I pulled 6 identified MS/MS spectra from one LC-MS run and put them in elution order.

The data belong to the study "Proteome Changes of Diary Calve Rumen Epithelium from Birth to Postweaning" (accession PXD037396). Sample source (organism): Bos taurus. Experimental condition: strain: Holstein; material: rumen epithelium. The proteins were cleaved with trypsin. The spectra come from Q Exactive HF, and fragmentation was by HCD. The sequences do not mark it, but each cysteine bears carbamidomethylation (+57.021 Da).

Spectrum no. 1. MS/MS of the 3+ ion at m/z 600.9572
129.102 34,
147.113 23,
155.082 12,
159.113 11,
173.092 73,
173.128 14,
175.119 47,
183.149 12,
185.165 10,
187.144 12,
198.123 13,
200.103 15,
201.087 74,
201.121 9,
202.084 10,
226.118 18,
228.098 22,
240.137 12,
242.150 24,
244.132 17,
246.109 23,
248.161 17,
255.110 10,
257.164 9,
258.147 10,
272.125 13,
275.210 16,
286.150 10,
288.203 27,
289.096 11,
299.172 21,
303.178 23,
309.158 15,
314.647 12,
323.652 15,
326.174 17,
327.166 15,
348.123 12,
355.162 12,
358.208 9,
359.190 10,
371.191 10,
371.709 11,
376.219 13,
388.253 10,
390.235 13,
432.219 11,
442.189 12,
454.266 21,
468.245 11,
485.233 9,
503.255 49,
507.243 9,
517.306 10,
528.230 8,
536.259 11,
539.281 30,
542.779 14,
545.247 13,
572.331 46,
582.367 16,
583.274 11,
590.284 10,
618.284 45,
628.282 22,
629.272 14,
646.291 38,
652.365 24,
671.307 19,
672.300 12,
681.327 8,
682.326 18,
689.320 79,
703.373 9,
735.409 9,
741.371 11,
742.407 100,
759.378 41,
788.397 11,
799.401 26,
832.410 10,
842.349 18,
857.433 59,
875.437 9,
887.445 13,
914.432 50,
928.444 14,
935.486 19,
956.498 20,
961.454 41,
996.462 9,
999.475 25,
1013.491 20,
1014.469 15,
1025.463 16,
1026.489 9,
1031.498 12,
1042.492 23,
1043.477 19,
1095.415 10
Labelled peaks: 175.119 is y1 | 226.118 is internal GS[-18.0106]V | 240.137 is b2-NH3 | 255.110 is internal QGS[-18.0106] | 257.164 is b2 | 286.150 is y2-NH3 | 299.172 is internal LQG | 303.178 is y2 | 314.647 is b5-H2O++ | 323.652 is b5++ | 355.162 is internal S[-18.0106]VAD | 371.191 is b6-H2O++ | 432.219 is y3 | 503.255 is y4 | 507.243 is b9++ | 528.230 is b4-NH3 | 545.247 is b4 | 618.284 is y5 | 628.282 is b5-H2O | 629.272 is b5-NH3 | 646.291 is b5 | 671.307 is y6-H2O | 672.300 is y6-NH3 | 689.320 is y6 | 741.371 is b6-H2O | 759.378 is b6 | 788.397 is y7 | 887.445 is b7 | 914.432 is y9 | 996.462 is b9-NH3 | 1013.491 is b9 | 1025.463 is y10-NH3 | 1042.492 is y10
Possible sequences:
1. KQCQTLQGS[-18.0106]VADAEQR (fairly confident)

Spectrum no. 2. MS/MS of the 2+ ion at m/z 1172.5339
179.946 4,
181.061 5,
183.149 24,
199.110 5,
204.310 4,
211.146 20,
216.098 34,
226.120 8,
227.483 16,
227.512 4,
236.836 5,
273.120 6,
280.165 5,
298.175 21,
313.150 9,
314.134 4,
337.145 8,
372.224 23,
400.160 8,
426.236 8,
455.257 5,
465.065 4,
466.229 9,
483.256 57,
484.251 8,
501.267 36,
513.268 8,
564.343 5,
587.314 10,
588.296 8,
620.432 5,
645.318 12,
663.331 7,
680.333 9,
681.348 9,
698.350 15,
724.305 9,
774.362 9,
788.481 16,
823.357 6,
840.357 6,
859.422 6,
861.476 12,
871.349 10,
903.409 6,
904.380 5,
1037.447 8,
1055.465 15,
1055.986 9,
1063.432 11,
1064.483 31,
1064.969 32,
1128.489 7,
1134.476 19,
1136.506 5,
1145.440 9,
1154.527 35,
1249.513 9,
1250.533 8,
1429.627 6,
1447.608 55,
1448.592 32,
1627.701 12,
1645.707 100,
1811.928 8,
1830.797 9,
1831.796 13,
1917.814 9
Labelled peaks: 183.149 is internal PL-CO | 199.110 is internal PT | 211.146 is internal PL | 216.098 is b2 | 226.120 is internal QP | 273.120 is internal SGQ | 280.165 is internal PLS-H2O | 298.175 is internal PLS | 313.150 is b3 | 314.134 is internal PTD | 426.236 is b4 | 483.256 is y4-H2O | 501.267 is y4 | 513.268 is b5 | 588.296 is y5 | 645.318 is y6 | 680.333 is b7-H2O | 698.350 is b7 | 724.305 is y13++ | 774.362 is y7 | 823.357 is y15++ | 903.409 is y8 | 1055.465 is y20-H2O++ | 1063.432 is y9 | 1064.483 is y20++ | 1134.476 is y10 | 1249.513 is y11 | 1447.608 is y13 | 1627.701 is y15-H2O | 1645.707 is y15 | 1830.797 is y17 | 1831.796 is y17 13C | 1917.814 is y18
Possible sequences:
1. SQPLSGQPTPTDACEEGSPQEK picked at isotope +1 (confident)

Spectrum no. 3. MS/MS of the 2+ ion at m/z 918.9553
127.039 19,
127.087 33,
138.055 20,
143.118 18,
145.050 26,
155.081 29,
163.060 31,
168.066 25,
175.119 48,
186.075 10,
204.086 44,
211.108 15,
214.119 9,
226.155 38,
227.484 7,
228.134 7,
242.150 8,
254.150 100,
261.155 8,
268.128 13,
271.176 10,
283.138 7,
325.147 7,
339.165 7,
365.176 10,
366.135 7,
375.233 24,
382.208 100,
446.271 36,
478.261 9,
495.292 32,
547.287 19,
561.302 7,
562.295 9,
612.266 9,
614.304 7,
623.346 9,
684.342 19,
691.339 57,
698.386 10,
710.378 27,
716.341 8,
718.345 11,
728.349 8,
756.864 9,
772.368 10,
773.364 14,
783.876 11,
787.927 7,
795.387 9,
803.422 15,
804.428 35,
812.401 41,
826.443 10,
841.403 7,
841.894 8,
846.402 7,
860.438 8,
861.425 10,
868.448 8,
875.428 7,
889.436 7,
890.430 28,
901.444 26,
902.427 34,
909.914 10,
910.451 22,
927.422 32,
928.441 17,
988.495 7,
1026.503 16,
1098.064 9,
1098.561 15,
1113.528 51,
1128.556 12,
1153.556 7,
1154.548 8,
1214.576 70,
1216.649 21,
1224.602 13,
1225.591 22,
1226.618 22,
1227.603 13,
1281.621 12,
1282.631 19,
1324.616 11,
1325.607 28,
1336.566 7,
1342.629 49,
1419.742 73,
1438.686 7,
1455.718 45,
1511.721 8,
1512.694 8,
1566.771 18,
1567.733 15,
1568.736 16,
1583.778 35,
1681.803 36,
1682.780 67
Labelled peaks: 175.119 is y1 | 226.155 is a2 | 242.150 is internal QL | 254.150 is b2 | 271.176 is y2-NH3 | 375.233 is y3 | 382.208 is b3 | 478.261 is b4-NH3 | 495.292 is b4 | 547.287 is y5 | 623.346 is b5 | 684.342 is y6 | 783.876 is y14-NH3++ | 812.401 is y7 | 910.451 is p-NH3++ | 927.422 is y8 | 1026.503 is y9 | 1113.528 is y10 | 1214.576 is y11 | 1324.616 is y12-H2O | 1325.607 is y12-NH3 | 1342.629 is y12 | 1438.686 is y13-NH3 | 1455.718 is y13 | 1583.778 is y14
Possible sequences:
1. [+26.0157]-VQQLQTSVDQHGDSLR (fairly confident)

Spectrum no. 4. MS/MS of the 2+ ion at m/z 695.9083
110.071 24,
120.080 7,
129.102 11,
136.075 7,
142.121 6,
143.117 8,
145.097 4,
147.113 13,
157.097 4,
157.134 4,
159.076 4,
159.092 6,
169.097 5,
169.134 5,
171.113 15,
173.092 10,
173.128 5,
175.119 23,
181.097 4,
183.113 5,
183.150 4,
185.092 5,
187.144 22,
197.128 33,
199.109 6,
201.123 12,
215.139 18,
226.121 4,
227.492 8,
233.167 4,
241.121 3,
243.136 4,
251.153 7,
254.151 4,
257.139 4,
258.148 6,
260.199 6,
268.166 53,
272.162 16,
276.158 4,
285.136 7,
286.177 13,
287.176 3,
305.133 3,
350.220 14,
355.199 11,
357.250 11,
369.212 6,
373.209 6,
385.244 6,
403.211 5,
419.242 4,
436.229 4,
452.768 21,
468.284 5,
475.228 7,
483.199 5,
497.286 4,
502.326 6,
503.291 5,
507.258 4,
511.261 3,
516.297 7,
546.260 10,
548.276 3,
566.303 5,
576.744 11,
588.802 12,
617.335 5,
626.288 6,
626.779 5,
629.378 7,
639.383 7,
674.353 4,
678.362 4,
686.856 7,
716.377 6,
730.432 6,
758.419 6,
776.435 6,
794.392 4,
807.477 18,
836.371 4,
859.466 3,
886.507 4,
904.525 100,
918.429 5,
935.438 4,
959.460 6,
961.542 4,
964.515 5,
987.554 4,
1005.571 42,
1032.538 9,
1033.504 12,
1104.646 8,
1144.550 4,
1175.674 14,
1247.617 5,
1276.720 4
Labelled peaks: 110.071 is imm. H | 129.102 is y1-H2O | 143.117 is internal AV-CO | 145.097 is internal TA-CO | 147.113 is y1 | 169.097 is internal PA | 171.113 is internal AV | 173.092 is internal TA | 173.128 is internal VT-CO | 181.097 is internal TP-H2O | 183.113 is internal VT-H2O | 187.144 is a2 | 197.128 is b2-H2O | 199.109 is internal TP | 201.123 is internal VT | 215.139 is b2 | 243.136 is internal IE | 251.153 is internal HL | 254.151 is internal TAV-H2O | 258.148 is y2-H2O | 268.166 is b3-H2O | 272.162 is internal TAV | 276.158 is y2 | 286.177 is b3 | 357.250 is a4 | 369.212 is internal AVTP | 373.209 is internal TAVT | 385.244 is b4 | 403.211 is internal PPAH | 419.242 is internal PAHL | 452.768 is y8++ | 468.284 is b5-H2O | 502.326 is y4 | 503.291 is y9++ | 516.297 is internal PPAHL | 629.378 is internal PPAHLI | 639.383 is y5 | 807.477 is y7 | 886.507 is y8-H2O | 904.525 is y8 | 987.554 is y9-H2O | 1005.571 is y9 | 1104.646 is y10 | 1175.674 is y11 | 1276.720 is y12
Possible sequences:
1. ITAVTPPAHLIEK picked at isotope +1 (confident)

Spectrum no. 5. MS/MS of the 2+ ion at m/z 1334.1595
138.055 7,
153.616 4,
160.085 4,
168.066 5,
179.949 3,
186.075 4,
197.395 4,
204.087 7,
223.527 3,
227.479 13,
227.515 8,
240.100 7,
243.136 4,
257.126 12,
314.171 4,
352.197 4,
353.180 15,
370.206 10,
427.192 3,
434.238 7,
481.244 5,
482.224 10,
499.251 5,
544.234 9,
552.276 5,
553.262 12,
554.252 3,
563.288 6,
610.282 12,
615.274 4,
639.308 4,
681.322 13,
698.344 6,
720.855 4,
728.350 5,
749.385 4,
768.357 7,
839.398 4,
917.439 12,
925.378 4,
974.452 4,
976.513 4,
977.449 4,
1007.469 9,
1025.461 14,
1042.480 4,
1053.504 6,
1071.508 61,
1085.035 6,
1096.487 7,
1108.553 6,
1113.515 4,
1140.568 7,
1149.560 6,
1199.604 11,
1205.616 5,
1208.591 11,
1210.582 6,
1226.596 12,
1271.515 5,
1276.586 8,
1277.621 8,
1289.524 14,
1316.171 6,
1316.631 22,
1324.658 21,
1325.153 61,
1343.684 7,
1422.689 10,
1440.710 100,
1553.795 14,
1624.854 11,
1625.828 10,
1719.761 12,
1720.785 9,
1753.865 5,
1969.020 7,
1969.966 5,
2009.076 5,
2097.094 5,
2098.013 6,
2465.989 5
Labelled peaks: 240.100 is b2-NH3 | 243.136 is internal LE | 257.126 is b2 | 314.171 is internal LEA | 352.197 is b3-H2O | 353.180 is b3-NH3 | 370.206 is b3 | 434.238 is y3 | 481.244 is b4-H2O | 482.224 is b4-NH3 | 499.251 is b4 | 552.276 is b5-H2O | 553.262 is b5-NH3 | 563.288 is y4 | 610.282 is b6-NH3 | 681.322 is b7-NH3 | 698.344 is b7 | 720.855 is y14++ | 768.357 is b8-NH3 | 917.439 is y8 | 974.452 is y9 | 1025.461 is b10-NH3 | 1042.480 is b10 | 1053.504 is y10-H2O | 1071.508 is y10 | 1096.487 is b11-NH3 | 1113.515 is b11 | 1199.604 is y11 | 1205.616 is y24++ | 1208.591 is b12-H2O | 1226.596 is b12 | 1324.658 is p-H2O++ | 1325.153 is p-NH3++ | 1343.684 is y13 | 1422.689 is y14-H2O | 1440.710 is y14 | 1553.795 is y15 | 1624.854 is y16 | 1753.865 is y17
Possible sequences:
1. QQLEAGASQEALPGSKPGPGAEETWK picked at isotope +1 (confident)

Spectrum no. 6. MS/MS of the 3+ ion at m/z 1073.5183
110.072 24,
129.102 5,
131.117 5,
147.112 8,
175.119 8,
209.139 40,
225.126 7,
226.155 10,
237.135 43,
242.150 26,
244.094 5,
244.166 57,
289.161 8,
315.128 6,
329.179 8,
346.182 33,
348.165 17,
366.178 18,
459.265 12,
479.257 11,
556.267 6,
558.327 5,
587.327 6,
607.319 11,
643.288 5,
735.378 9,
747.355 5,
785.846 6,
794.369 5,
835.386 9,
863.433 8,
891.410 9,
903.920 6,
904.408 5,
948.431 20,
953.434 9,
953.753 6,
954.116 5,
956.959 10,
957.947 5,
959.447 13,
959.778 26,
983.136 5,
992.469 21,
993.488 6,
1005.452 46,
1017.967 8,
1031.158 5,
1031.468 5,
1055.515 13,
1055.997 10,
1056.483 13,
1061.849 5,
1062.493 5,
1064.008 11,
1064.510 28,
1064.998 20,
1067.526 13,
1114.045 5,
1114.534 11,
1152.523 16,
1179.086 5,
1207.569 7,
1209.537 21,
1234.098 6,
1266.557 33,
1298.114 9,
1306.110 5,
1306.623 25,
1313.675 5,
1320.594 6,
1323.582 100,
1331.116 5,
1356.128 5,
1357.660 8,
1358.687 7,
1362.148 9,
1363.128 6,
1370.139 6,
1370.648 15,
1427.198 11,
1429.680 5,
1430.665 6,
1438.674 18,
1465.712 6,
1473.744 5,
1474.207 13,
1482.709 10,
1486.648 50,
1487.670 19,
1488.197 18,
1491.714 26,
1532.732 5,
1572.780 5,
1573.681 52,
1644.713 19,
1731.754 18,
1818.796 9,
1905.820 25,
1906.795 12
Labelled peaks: 110.072 is imm. H | 129.102 is y1-H2O | 147.112 is y1 | 209.139 is a2 | 226.155 is y2-H2O | 237.135 is b2 | 244.166 is y2 | 348.165 is b3-H2O | 366.178 is b3 | 479.257 is b4 | 558.327 is y5 | 607.319 is b5 | 735.378 is b6 | 785.846 is b13++ | 835.386 is b14++ | 863.433 is b7 | 903.920 is b15++ | 948.431 is y16-NH3++ | 953.434 is b16++ | 956.959 is y16++ | 992.469 is b8 | 1017.967 is b17++ | 1062.493 is b9-NH3 | 1067.526 is p-H2O+++ | 1114.045 is y19++ | 1207.569 is b10 | 1298.114 is y22-NH3++ | 1306.623 is b11 | 1313.675 is y11 | 1331.116 is b22++ | 1362.148 is y23-NH3++ | 1370.648 is y23++ | 1427.198 is y24++ | 1429.680 is b24-H2O++ | 1438.674 is b24++ | 1482.709 is y25-H2O++ | 1488.197 is b25++ | 1491.714 is y25++ | 1532.732 is y26-NH3++
Possible sequences:
1. HVELQQQESQVPEVHVELQQQESQVPK, carrying a calcium ion in place of two protons (+37.947 Da) at an undetermined site (fairly confident)